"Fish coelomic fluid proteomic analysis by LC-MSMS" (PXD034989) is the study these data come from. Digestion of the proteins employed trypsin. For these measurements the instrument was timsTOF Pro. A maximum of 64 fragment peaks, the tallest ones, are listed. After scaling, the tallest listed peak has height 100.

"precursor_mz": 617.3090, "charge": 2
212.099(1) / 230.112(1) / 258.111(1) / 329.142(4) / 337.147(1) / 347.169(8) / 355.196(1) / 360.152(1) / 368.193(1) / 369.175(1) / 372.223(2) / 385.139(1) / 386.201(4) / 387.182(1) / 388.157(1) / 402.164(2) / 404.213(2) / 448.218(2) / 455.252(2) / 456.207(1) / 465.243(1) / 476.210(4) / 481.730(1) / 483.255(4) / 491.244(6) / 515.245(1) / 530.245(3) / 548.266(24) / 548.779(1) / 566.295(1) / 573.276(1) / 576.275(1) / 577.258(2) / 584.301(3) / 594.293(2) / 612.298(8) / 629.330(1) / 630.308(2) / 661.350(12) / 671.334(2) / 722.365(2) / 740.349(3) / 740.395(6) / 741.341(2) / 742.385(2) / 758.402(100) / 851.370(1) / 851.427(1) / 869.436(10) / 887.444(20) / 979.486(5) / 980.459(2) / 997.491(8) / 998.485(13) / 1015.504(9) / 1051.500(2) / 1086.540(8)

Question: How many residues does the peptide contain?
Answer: Length: 11 residues.

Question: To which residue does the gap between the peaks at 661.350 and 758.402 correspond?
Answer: Gap 97.052: proline (P), residue mass 97.053.

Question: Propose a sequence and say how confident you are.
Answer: FAQEPLGSQEK
Probability: 99%

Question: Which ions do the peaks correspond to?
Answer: int(AQE) = 329.142, b3 = 347.169, int(PLGS) = 355.196, y3-H2O = 386.201, y3-NH3 = 387.182, y3 = 404.213, a4 = 448.218, b4 = 476.210, int(PLGSQ) = 483.255, y4 = 491.244, y5 = 548.266, int(PLGSQE) = 612.298, y6 = 661.350, y7-H2O = 740.395, y7 = 758.402, y8-H2O = 869.436, y8 = 887.444, y9-H2O = 997.491, y9-NH3 = 998.485, y9 = 1015.504, y10 = 1086.540

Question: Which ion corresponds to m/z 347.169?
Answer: The m/z 347.169 peak is b3, meaning the first 3 residues (FAQ), charge 1+.

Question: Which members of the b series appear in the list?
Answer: b3 and b4.

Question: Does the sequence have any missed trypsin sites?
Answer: The peptide contains none.

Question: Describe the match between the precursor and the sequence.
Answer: theoretical_mz=617.3091; error=-0.2 ppm.